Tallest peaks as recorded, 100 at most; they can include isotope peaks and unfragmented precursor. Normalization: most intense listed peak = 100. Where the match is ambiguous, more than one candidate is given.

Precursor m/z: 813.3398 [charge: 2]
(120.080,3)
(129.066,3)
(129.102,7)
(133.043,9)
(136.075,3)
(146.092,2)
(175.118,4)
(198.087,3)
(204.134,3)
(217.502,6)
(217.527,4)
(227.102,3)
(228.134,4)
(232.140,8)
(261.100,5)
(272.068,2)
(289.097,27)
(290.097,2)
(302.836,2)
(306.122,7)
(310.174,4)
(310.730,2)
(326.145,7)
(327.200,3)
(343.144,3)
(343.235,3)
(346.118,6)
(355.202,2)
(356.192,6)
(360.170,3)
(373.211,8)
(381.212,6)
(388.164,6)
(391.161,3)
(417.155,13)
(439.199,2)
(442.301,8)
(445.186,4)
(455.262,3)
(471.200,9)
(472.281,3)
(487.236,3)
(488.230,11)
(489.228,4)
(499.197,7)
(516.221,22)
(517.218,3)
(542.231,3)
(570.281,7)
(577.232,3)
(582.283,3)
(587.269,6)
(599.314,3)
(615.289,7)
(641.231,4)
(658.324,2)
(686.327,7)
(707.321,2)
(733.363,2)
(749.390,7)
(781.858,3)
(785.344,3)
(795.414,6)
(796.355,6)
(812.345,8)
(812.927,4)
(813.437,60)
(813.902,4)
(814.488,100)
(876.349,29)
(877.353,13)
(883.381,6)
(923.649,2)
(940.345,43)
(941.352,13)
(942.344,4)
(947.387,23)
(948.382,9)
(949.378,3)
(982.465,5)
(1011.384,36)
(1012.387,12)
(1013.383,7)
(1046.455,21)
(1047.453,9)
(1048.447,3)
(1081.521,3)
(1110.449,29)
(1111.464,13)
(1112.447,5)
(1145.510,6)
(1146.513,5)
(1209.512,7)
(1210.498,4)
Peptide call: AGC[Carbamidomethyl]QVVAPSDM[Oxidation]M[Oxidation]DGR, probability 0.99
Mods: carbamidomethylation on C3, oxidation on M11 and oxidation on M12; Elemental formula: C62H104N20O25S3; Precursor mass error: +0.4 ppm; Backbone bonds with an ion: 9 of 14; Measured neutral mass: 1624.665 Da; Order taken from the database: A1-G2, P8-D10, M11-D13
Ions assigned: 129.066 [b2], 133.043 [imm(C(cam))], 175.118 [y1], 228.134 [internal QV], 232.140 [y2], 261.100 [a3], 289.097 [b3], 290.097 [b3 iso1], 327.200 [internal QVV], 346.118 [internal GC[Carbamidomethyl]Q], 388.164 [internal C[Carbamidomethyl]QV], 417.155 [b4], 445.186 [internal GC[Carbamidomethyl]QV], 487.236 [internal C[Carbamidomethyl]QVV], 488.230 [a5], 499.197 [b5-NH3], 516.221 [b5], 615.289 [b6], 641.231 [y5], 686.327 [b7], 876.349 [y8-CH4SO], 877.353 [y8-CH4SO iso1], 940.345 [y8], 941.352 [y8 iso1], 947.387 [y9-CH4SO], 948.382 [y9-CH4SO iso1], 949.378 [y9-CH4SO iso2], 1011.384 [y9], 1012.387 [y9 iso1], 1013.383 [y9 iso2], 1046.455 [y10-CH4SO], 1047.453 [y10-CH4SO iso1], 1048.447 [y10-CH4SO iso2], 1110.449 [y10], 1209.512 [y11]

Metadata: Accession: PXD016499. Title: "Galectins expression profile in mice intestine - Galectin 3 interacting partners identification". The sample was obtained from Mus musculus. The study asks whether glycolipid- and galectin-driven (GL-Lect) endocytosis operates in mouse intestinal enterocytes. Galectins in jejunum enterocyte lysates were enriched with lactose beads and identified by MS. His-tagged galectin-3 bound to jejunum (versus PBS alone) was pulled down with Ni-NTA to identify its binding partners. The sample: strain: C57BL/6; material: jejunum enterocytes. For digestion, trypsin was used. The fragments were produced by HCD.